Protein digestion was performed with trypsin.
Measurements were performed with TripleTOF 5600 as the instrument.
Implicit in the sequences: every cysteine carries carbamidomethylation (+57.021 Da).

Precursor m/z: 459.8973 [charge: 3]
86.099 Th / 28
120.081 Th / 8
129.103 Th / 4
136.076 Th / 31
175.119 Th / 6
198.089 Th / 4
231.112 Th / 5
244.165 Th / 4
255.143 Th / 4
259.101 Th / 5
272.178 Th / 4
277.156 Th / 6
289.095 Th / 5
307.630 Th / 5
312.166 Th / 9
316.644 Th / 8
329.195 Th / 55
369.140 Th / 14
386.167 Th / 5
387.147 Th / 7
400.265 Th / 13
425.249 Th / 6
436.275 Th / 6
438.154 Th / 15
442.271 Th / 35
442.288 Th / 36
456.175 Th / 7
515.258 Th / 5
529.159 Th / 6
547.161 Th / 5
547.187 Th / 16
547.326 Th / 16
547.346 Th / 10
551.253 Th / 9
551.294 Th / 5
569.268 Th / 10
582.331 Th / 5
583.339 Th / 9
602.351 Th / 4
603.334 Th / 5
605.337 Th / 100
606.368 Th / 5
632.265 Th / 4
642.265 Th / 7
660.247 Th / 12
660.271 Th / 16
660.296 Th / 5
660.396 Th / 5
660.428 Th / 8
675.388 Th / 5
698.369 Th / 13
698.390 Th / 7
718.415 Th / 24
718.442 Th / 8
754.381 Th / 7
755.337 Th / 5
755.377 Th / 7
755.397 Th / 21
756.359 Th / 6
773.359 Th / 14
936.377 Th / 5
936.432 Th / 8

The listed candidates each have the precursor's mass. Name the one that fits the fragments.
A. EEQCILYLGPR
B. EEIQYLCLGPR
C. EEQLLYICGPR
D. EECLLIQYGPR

The answer is A. The number of matched b and y ions is 9 for A, 3 for B, 3 for C and 2 for D.

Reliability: 99%
Annotated peaks: 86.099 immonium L/I, 136.076 immonium Y, 175.119 y1, 255.143 y2-NH3, 277.156 internal-LY, 289.095 internal-QC, 312.166 y3-NH3, 329.195 y3, 369.140 b3-H2O, 387.147 b3, 425.249 y4-NH3, 442.271 y4, 547.187 b4, 605.337 y5, 642.265 b5-H2O, 660.271 b5, 718.415 y6, 755.337 b6-H2O, 773.359 b6